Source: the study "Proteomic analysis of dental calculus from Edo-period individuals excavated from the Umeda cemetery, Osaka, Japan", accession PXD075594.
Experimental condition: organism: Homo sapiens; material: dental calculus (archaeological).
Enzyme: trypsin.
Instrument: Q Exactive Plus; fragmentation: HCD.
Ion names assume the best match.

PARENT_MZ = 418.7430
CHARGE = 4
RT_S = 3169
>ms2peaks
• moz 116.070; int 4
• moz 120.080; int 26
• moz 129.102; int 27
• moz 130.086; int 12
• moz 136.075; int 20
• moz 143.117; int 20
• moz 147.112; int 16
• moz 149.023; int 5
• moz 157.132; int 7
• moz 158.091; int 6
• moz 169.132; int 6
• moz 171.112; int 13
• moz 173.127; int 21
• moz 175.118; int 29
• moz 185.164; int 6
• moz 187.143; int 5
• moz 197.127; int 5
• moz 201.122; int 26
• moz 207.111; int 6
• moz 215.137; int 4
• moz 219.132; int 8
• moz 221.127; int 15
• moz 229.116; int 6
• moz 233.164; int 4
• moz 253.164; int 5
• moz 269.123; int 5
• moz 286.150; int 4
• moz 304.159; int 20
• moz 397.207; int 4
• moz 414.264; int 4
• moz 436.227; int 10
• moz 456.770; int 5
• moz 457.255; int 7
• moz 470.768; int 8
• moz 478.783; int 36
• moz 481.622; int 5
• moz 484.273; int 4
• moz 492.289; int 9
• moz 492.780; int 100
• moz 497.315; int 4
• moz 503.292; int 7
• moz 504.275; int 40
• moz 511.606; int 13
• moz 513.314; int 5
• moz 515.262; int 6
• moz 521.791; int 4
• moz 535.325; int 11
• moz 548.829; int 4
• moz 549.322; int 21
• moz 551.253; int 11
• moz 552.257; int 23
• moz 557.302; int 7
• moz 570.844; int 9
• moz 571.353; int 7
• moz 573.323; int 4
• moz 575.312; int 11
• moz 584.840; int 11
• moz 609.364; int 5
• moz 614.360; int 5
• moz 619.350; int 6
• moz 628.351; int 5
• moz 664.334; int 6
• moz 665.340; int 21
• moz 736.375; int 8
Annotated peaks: 175.118 (y1 +R), 304.159 (y2 +Q[Deamidated]), 504.275 (y4 +SL), 575.312 (y5 +A), 497.315 (b4), 492.780 (b8++), 549.322 (b9++ +I), 584.840 (b10++ +A), 628.351 (b11++ +S), 158.091 (y1-NH3), 286.150 (y2-H2O), 557.302 (y5-H2O), 253.164 (b2-NH3), 619.350 (b11-H2O++)
Suggested sequence: LRVQTRTQ[Deamidated]IASLQ[Deamidated]R
Est. probability: 0.80
Other candidates: LRVQ[Deamidated]TRTQIASLQ[Deamidated]R [0.15]
Localization is not certain.
Precursor neutral mass: 1670.943 Da